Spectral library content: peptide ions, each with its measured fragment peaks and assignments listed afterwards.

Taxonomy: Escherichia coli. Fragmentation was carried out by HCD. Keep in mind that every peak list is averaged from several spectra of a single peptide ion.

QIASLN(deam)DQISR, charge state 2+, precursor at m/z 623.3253
120.081	16	?
127.087	18	?
129.066	29	?
129.102	21	?
130.086	9	?
131.082	12	int. AS-CO
136.076	25	?
141.066	11	int. AS-H2O
147.113	18	?
156.077	10	?
157.134	25	int. IA-CO
158.092	15	y1-NH3
159.076	10	int. AS
169.133	13	?
173.129	25	?
175.119	85	y1
183.112	6	?
185.129	17	int. IA
196.145	85	?
197.129	63	?
214.155	98	a2
215.139	33	?
217.081	6	?
221.092	11	?
224.139	30	b2-H2O
225.123	15	b2-NH3
242.150	28	b2
243.133	12	?
254.150	6	?
262.151	17	y2
295.176	17	b3-H2O
296.159	17	b3-NH3
302.253	12	?
305.161	6	?
313.188	9	b3
322.187	91	?
355.199	8	?
359.119	8	int. N(deam)DQ
361.198	9	?
364.149	7	?
364.195	6	?
365.183	27	?
375.231	9	y3
382.209	10	b4-H2O
383.193	16	b4-NH3
386.203	7	?
423.720	7	y7²⁺
503.295	48	y4
605.314	8	?
606.278	13	?
610.321	6	b6-H2O
614.323	47	prec-H2O²⁺
618.322	53	y5
716.323	9	y6-NH3
731.391	7	?
732.375	6	?
733.349	100	y6
802.424	8	?
803.416	8	?
846.434	30	y7
933.465	41	y8
986.478	6	?
1003.516	8	?
1004.500	95	y9
Confidence in the match: 99%